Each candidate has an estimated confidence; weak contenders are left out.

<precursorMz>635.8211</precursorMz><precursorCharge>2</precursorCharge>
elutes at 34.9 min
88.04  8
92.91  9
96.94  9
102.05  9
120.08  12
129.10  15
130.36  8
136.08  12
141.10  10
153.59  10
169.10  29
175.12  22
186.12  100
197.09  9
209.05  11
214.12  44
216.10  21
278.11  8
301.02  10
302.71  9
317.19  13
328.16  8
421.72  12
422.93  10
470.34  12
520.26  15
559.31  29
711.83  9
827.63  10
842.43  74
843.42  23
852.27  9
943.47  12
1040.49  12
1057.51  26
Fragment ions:
88.04,immonium D
102.05,immonium E
141.10,internal PA-CO
169.10,internal PA
175.12,y(1)
186.12,a(2)
197.09,b(2)-NH3
214.12,b(2)
216.10,internal NT
317.19,y(3)
328.16,b(3)
421.72,y(8)(2+)
520.26,y(10)-H2O(2+)
559.31,y(5)
842.43,y(8)
943.47,y(9)
1040.49,y(10)-NH3
1057.51,y(10)
Assignment: NVNTPADLEAAR
Confidence: almost certain, 99%
PTMs: none
Chemical formula: C52H87N17O20
Mass error: -2.9 ppm
Bond coverage: 6 of 11
Protein: Probable molybdenum cofactor guanylyltransferase (mobA, A0A0K2GGG3)
Residues: 192-203
Taxon: Nitrospira moscoviensis
Stretches of unproven order: N1-V2, P5-D7, L8-E9

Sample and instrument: Sample origin: Nitrospira moscoviensis. Recorded for this sample: run type: fraction series; strain: M-1; genome: NZ_CP011801.1; material: cells; medium: NOB mineral salts medium with nitrite; setting: membrane bioreactor, steady state; extract: soluble protein fraction, high pH reversed-phase fractionated; fraction: high pH fraction 2. Enzyme used for proteolysis: trypsin. Which instrument? Q Exactive.